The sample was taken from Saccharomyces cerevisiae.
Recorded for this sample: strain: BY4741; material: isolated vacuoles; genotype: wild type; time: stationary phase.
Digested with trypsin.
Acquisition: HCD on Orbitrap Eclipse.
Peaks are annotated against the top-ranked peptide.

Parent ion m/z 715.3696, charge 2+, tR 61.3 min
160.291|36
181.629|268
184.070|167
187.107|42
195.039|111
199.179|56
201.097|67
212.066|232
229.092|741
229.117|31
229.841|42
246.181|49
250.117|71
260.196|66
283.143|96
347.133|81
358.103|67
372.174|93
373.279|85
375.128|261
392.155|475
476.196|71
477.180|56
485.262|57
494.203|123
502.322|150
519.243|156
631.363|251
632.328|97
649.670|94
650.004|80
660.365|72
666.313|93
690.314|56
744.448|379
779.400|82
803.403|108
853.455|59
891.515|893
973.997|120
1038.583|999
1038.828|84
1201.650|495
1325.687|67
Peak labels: 201.10 -> a2; 212.07 -> b2-NH3; 229.09 -> b2; 260.20 -> y2; 372.17 -> LEE internal; 373.28 -> y3; 375.13 -> b3-NH3; 392.16 -> b3; 485.26 -> LEEI internal; 502.32 -> y4; 519.24 -> FLEE internal; 631.36 -> y5; 744.45 -> y6; 891.52 -> y7; 1038.58 -> y8; 1201.65 -> y9
Rank 1: NNYFFLEEIIK - confident
Modifications: none; Elemental formula: C69H100N14O19; Calculated monoisotopic mass: 1428.7289 Da; Error: -3.0 ppm; Explained intensity: 69%; Bonds covered: 8 of 10; From protein: DnaJ-like chaperone JEM1 (JEM1, P40358); Organism: Saccharomyces cerevisiae; Observed mass: 1428.725 Da; Residues the ladder does not order: I10-K11